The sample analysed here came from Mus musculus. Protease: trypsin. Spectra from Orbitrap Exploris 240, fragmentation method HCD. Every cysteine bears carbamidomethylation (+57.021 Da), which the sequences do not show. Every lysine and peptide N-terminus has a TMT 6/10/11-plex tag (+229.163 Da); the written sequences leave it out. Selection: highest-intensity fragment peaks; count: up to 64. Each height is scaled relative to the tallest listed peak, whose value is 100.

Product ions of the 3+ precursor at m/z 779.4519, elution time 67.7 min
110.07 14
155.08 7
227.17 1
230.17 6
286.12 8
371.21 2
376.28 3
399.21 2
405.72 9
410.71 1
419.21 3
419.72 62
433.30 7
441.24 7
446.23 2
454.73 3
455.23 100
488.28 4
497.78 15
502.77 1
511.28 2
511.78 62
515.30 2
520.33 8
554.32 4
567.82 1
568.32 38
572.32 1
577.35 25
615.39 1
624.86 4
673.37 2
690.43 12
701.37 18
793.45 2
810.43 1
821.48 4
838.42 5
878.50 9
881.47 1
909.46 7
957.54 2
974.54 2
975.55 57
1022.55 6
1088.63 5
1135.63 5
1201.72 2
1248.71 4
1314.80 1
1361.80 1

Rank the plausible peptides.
{"VGEGEHAILLLPGMLGSGK": "99%"}

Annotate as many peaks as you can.
b7^2 455.23
b6^2 419.72
b8^2 511.78
y8 975.55
b9^2 568.32
y4 577.35
b5 701.37
imm. H 110.07
y5 690.43
y7 878.50
y3 520.33
internal PGM 286.12
b7 909.46
internal PG 155.08
y2 433.30
b8 1022.55
intact tag 230.17
y9 1088.63
b9 1135.63
b6 838.42
y6 821.48
y8^2 488.28
b10 1248.71
b10^2 624.86
y1 376.28
y10 1201.72
a5 673.37
y8-18 957.54
internal LPGM 399.21
b3 515.30
b7-18^2 446.23
a7 881.47
b6-18^2 410.71
a6 810.43
b11 1361.80
internal IL 227.17
b8-18^2 502.77
y11 1314.80
b4 572.32